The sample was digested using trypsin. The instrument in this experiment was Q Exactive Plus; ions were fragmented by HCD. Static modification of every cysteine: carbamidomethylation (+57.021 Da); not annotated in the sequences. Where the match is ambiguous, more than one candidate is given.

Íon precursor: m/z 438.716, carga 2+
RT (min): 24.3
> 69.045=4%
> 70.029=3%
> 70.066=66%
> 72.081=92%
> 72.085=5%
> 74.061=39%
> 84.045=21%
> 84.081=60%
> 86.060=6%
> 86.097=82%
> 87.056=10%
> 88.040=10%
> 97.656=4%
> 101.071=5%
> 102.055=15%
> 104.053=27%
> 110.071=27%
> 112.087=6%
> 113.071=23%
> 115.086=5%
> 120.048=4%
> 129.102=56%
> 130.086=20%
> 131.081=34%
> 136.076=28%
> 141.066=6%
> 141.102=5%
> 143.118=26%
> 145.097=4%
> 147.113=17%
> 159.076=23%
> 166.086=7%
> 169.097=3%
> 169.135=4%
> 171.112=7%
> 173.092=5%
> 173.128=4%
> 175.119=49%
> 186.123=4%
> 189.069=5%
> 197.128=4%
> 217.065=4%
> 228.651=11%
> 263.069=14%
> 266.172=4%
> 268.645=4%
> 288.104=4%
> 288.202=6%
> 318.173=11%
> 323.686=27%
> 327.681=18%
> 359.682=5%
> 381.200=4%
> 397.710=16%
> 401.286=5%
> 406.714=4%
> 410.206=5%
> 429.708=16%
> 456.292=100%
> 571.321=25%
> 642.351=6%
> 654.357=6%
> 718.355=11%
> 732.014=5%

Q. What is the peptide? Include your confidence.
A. {"GTM[+15.9949]DPALR": "99%"}

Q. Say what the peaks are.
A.
456.29 → y4
86.10 → L/I immonium
70.07 → P immonium
175.12 → y1
74.06 → T immonium
131.08 → a2
104.05 → M immonium
571.32 → y5
159.08 → b2
327.68 → y6-CH4SO^2
429.71 → precursor-H2O^2
263.07 → internal M[+15.9949]D
718.36 → y6
228.65 → y4^2
88.04 → D immonium
141.07 → b2-H2O
288.20 → y2
112.09 → R-NH3 immonium
654.36 → y6-CH4SO
359.68 → y6^2
141.10 → internal PA-CO
410.21 → y7^2
288.10 → b3-H2O
406.71 → precursor-CH4SO^2
169.10 → internal PA

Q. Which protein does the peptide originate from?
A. Importin-7 (IPO7, O95373), residues 12 to 19.